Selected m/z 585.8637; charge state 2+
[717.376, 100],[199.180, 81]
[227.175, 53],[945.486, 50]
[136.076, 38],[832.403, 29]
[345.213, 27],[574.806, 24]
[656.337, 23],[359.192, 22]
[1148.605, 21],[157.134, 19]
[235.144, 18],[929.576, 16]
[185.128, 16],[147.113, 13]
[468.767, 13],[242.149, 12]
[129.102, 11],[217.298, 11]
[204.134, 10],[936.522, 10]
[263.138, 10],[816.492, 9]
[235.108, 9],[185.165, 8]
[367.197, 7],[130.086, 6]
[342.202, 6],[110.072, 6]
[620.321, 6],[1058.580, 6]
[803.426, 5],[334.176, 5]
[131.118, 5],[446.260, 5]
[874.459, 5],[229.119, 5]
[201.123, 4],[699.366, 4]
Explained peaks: 147.113 = y1, 816.492 = y7, 929.576 = y8, 242.149 = b2, 129.102 = y1-18, 130.086 = y1-17
Peptide matches:
- LQLVVLRDSK [fairly confident]
Modified residues: none
Precursor mass error: -0.3 ppm
Share of listed intensity explained: 9%
Backbone bonds with an ion: 3 of 9
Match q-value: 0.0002
Protein: Tight junction protein 2 (Tjp2, Q9Z0U1)
Location: 357-366
Species: Mus musculus
Measured neutral mass: 1169.713 Da
Probable co-eluting peptide: LLLDPSSTPTK, 2+, precursor 586.33. Ions: 227.175 = b2, 345.213 = y3, 446.260 = y4, 620.321 = y6, 717.376 = y7, 832.403 = y8, 945.486 = y9, 1058.580 = y10

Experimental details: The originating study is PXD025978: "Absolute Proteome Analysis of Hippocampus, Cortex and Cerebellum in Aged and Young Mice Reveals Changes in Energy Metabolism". Sample organism: Mus musculus. The sample: strain: C57BL/10J; extract: SDS lysate, MED FASP LysC and trypsin digest. The proteins were cleaved with trypsin. Acquisition: HCD on Q Exactive HF.